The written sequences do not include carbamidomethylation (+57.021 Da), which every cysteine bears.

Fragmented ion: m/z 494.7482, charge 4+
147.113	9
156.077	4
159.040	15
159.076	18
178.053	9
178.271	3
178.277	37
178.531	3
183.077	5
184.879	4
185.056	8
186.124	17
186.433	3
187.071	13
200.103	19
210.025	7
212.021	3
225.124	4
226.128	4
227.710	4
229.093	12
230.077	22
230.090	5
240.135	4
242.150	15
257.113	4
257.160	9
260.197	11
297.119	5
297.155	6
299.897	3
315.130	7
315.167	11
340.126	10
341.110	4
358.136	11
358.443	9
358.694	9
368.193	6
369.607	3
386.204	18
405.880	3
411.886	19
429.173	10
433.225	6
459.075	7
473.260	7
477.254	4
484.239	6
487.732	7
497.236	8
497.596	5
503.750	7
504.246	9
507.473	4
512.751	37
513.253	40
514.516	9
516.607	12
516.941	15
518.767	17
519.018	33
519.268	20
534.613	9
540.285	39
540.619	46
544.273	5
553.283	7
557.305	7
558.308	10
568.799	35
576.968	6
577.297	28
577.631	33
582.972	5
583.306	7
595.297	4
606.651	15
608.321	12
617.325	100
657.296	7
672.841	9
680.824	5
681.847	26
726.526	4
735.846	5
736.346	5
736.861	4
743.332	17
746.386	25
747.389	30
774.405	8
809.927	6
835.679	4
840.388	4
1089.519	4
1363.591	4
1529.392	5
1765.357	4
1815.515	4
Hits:
1. (carb)-DAQAGKEPGGSRAHSSHLK, 0.75
2. none of these, 0.25
Assignments:
ion	m/z
y12++	617.33
y10++	540.29
y11++	568.80
y13++	681.85
b2	230.08
y12+++	411.89
internal-AGKE	386.20
b7	743.33
b1	159.04
y18+++	606.65
y15+++ M+1	516.94
y12-H2O++	608.32
y15+++	516.61
b3	358.14
y2	260.20
internal-GKE	315.17
b3-H2O	340.13
b4	429.17
internal-AGK	257.16
y13-H2O++	672.84
y1	147.11
y15++	774.41
y17+++ M+1	583.31
internal-GKE-H2O	297.16
y16++	809.93
y17+++	582.97
y14+++	497.60
b3-NH3	341.11
b8	840.39

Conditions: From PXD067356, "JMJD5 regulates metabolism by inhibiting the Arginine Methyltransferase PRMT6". Species in the dataset: Homo sapiens and Mus musculus. The study asks how the dioxygenase JMJD5 acts on its targets and identifies arginine hydroxylation of ISY1, which then inhibits PRMT6. These runs analyse ISY1 in the presence of wild-type or catalytically dead JMJD5, in triplicate, presumably to detect the JMJD5-dependent hydroxylation. Sample details: genotype: JMJD5 wild type. Protease: trypsin. Fragmentation by HCD; spectra measured on Orbitrap Fusion Lumos.